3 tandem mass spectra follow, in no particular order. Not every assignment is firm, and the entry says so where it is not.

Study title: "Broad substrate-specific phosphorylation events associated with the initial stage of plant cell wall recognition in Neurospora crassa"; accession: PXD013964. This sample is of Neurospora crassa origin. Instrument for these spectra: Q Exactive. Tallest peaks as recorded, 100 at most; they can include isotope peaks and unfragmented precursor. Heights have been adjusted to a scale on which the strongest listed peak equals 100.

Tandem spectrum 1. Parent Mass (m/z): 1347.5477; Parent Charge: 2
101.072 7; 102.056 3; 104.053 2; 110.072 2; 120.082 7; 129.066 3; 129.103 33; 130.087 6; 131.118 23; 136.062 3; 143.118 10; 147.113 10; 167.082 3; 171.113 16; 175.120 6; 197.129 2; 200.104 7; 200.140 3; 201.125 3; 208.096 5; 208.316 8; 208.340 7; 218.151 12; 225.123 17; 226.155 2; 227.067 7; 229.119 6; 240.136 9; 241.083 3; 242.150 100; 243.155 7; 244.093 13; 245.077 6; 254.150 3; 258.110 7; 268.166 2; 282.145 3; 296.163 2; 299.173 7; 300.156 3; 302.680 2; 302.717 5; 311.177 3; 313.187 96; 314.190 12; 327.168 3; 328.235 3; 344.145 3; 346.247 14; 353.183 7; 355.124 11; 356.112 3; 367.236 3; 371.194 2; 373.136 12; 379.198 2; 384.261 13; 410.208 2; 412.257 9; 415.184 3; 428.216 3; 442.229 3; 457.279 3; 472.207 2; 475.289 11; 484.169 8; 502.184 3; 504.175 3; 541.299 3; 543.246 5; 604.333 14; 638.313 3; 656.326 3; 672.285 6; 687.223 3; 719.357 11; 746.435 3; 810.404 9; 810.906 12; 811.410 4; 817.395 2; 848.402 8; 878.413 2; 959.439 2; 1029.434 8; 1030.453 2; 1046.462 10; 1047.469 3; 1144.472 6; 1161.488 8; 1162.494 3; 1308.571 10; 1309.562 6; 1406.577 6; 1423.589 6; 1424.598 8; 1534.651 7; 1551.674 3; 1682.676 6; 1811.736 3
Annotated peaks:
147.113,y1 +K
218.151,y2 +A
346.247,y3 +K
475.289,y4 +E
604.333,y5 +E
719.357,y6 +D
848.402,y7 +E
242.150,b2 +LQ
313.187,b3 +A
412.257,b4 +V
541.299,b5 +E
656.326,b6 +D
129.103,y1-H2O
130.087,y1-NH3
200.140,y2-H2O
201.125,y2-NH3
328.235,y3-H2O
457.279,y4-H2O
959.439,y8-H2O
1046.462,y9-H3PO4
1161.488,y10-H3PO4
1308.571,y11-H3PO4
1423.589,y12-H3PO4
1682.676,y14-H3PO4
1811.736,y15-H3PO4
225.123,b2-NH3
296.163,b3-NH3
638.313,b6-H2O
384.261,a4
143.118,int AV-CO
171.113,int AV
200.104,int QA
227.067,int ED-H2O
229.119,int VE
244.093,int DQ
245.077,int ED
258.110,int QE
282.145,int AVE-H2O
299.173,int QAV
300.156,int AVE
344.145,int VED
355.124,int EDQ-H2O
373.136,int EDQ
415.184,int AVED
428.216,int QAVE
472.207,int VEDQ
502.184,int EDQE
504.175,int DQEM
101.072,immonium Q
102.056,immonium E
104.053,immonium M
120.082,immonium F
243.155,b2+i
314.190,b3+i
1047.469,y9-H3PO4+i
1162.494,y10-H3PO4+i
1309.562,y11-H3PO4+i
1424.598,y12-H3PO4+i
Peptide call: LQAVEDQEMQDFDS[Phospho]EEDEEKAK at M+1 - high
Elemental formula: C107H166N27O50PS
Calculated monoisotopic mass: 2692.0735 Da
Neutral mass: 2693.081 Da (M+1 peak)

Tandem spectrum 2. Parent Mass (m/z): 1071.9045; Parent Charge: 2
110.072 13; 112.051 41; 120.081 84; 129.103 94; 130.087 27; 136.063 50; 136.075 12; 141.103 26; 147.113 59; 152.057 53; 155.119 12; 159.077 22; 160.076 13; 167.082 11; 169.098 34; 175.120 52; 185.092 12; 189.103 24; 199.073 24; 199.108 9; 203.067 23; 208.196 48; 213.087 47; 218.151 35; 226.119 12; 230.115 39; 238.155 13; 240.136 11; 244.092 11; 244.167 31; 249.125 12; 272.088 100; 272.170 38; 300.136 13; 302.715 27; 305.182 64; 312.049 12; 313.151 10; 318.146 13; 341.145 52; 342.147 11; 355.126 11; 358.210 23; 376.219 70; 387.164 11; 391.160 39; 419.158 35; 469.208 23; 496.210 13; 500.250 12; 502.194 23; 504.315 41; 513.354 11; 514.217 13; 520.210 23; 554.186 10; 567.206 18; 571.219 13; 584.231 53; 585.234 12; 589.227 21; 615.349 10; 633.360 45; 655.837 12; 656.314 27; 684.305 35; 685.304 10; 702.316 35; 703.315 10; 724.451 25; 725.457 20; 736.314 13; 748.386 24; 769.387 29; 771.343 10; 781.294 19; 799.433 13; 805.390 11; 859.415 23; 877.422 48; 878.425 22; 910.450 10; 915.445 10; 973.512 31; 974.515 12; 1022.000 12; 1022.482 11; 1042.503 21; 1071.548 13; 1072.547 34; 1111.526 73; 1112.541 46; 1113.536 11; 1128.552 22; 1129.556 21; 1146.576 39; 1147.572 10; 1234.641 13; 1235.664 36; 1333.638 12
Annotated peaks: no ion series assigned
Peptide call: unassigned
Neutral mass: 2141.794 Da

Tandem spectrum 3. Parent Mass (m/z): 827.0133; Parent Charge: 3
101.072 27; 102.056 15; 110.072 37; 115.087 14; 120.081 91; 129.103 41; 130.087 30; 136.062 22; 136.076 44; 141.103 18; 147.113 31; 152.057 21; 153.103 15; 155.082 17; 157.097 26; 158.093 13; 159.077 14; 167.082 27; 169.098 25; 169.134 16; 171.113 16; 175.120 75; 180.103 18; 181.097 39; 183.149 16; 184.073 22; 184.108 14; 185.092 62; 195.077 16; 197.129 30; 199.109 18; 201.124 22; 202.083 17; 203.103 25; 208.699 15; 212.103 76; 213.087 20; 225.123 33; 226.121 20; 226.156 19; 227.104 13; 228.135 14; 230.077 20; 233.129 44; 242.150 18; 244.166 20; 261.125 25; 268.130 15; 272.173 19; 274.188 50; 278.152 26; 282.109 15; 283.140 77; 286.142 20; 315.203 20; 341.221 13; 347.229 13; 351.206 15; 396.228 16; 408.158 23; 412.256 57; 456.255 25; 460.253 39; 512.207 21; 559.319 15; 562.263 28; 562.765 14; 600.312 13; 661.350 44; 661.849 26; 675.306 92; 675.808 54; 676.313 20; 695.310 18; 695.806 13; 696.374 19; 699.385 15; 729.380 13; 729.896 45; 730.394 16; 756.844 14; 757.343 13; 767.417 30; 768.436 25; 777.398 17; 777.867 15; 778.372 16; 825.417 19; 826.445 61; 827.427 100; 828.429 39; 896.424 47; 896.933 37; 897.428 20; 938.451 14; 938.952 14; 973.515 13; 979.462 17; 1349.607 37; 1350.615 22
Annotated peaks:
175.120,y1 +R
274.188,y2 +V
460.253,y4 +GE
559.319,y5 +V
696.374,y6 +H
230.077,b2 +ND
512.207,b5 +PNA
158.093,y1-NH3
562.263,y10-H3PO4^2
1349.607,y12-H3PO4
675.306,y12-H3PO4^2
756.844,y13-H3PO4^2
202.083,a2
268.130,int VGE-H2O
283.140,int PNA
286.142,int VGE
396.228,int PNAI
408.158,int M[Oxidation]PY
102.056,immonium E
110.072,immonium H
136.076,immonium Y
562.765,y10-H3PO4^2+i
675.808,y12-H3PO4^2+i
676.313,y12-H3PO4^2+2i
757.343,y13-H3PO4^2+i
1350.615,y12-H3PO4+i
Peptide call: NDPNAIM[Oxidation]PYPES[Phospho]NDEHVGEVR - high
Elemental formula: C100H152N29O41PS
Calculated monoisotopic mass: 2478.0159 Da
Neutral mass: 2478.018 Da